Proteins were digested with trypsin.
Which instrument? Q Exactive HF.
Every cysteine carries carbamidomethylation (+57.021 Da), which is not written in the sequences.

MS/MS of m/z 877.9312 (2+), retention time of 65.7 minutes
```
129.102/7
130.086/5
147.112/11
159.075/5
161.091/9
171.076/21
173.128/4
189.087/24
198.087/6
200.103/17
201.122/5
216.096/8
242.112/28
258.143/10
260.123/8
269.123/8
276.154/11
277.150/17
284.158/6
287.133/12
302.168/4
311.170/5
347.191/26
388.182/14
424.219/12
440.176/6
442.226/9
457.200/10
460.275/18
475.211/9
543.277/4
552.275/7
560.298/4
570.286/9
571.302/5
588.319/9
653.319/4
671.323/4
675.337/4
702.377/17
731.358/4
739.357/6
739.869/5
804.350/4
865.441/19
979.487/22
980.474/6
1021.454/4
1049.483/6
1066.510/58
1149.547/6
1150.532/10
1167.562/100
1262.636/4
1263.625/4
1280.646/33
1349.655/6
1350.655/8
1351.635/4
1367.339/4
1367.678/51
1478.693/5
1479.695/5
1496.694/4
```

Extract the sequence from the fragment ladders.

At charge 2+, a precursor m/z of 877.9312 gives a neutral mass of 1753.848 Da.

y ladder, starting at 19.018 for water plus a proton, read from the C-terminus:
y1 147.112: +128.094 = K
y2 276.154: +129.042 = E
y3 347.191: +71.037 = A
y4 460.275: +113.084 = L/I
y6 702.377: +242.102 = a gap consistent with N + Q
y7 865.441: +163.064 = Y
y8 979.487: +114.046 = N
y9 1066.510: +87.023 = S
y10 1167.562: +101.052 = T
y11 1280.646: +113.084 = L/I
y12 1367.678: +87.032 = S
Step from the last y ion to MH+: 387.18 = a gap, not read here

b series, N-terminal residue first, counted from a proton (1.007):
b2 189.087: +188.080 = a gap consistent with G + M, or S + T
b3 260.123: +71.036 = A
b4 388.182: +128.059 = Q
b5 475.211: +87.029 = S
b? 1479.695: +1004.484 = a gap, not read here
Step from the last b ion to MH+ less water: 257.15 = a gap consistent with E + K, or R + T

That gives [gap 188.080]AQSLTSNY[gap 242.102]LAEK; these steps do not settle the rest. Leu and Ile weigh the same, so both are written L.

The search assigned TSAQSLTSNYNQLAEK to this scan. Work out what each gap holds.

Gap 188.080 -> TS (188.080)
Gap 242.102 -> NQ (242.102)
Its calculated mass is 1753.848 Da, and the precursor gives 1753.848.

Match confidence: very strong
Annotation:
y1-H2O: 129.102
y1-NH3: 130.086
y1: 147.112
SA internal: 159.075
a2: 161.091
b2-H2O: 171.076
SL-CO internal: 173.128
b2: 189.087
QS-H2O internal: 198.087
AQ internal: 200.103
SL internal: 201.122
QS internal: 216.096
b3-H2O: 242.112
y2-H2O: 258.143
b3: 260.123
SAQ-H2O internal: 269.123
y2: 276.154
SLT-H2O internal: 284.158
SAQ internal: 287.133
SLT internal: 302.168
y3: 347.191
b4: 388.182
QLAE internal: 442.226
b5-H2O: 457.200
y4: 460.275
b5: 475.211
b6-H2O: 570.286
y5-NH3: 571.302
y12-H2O++: 675.337
y6: 702.377
y13-H2O++: 739.357
y7: 865.441
y8: 979.487
y9-NH3: 1049.483
y9: 1066.510
y10-H2O: 1149.547
y10-NH3: 1150.532
y10: 1167.562
y11-H2O: 1262.636
y11-NH3: 1263.625
y11: 1280.646
y12-H2O: 1349.655
y12-NH3: 1350.655
y12: 1367.678
y13-NH3: 1478.693
b14: 1479.695